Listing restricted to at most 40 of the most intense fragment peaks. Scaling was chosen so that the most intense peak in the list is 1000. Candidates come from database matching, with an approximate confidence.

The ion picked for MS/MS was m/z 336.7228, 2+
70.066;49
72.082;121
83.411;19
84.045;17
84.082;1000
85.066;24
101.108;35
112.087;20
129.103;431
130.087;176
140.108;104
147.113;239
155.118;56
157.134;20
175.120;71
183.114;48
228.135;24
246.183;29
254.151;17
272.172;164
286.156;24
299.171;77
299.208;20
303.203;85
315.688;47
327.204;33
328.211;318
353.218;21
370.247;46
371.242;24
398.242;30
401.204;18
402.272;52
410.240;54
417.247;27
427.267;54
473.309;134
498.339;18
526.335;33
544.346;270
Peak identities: 72.082 [immonium V], 84.082 [immonium K-NH3], 101.108 [a1], 129.103 [y1-H2O], 130.087 [y1-NH3], 147.113 [y1], 183.114 [b2-NH3], 228.135 [internal-AVG], 246.183 [y2], 254.151 [b3-NH3], 299.171 [internal-AAVG], 303.203 [y3], 327.204 [internal-AVGV], 328.211 [parent-NH3^2], 353.218 [b4-NH3], 370.247 [b4], 402.272 [y4], 410.240 [b5-NH3], 427.267 [b5], 473.309 [y5], 498.339 [a6], 526.335 [b6], 544.346 [y6]
Rank 1: KAAVGVK
Est. probability: 0.99
Modified residues: none; Molecular formula: C30H57N9O8; Calculated mass: 671.4330 Da; Intensity explained: 82%; Bond coverage: 6 of 6; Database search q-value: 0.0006; Protein match: Large ribosomal subunit protein uL4 (RPL4, P36578)

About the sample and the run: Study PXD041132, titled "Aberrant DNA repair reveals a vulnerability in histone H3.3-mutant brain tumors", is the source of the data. This one is from Homo sapiens. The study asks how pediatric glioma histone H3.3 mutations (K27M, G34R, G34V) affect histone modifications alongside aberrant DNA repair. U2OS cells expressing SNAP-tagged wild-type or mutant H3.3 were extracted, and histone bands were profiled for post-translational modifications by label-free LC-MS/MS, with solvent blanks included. Conditions of this sample: strain: U2OS; material: cells (histone gel bands from total extract). Peptides were produced with trypsin as the protease. Peptides were fragmented with HCD and the spectra were recorded on Q Exactive HF.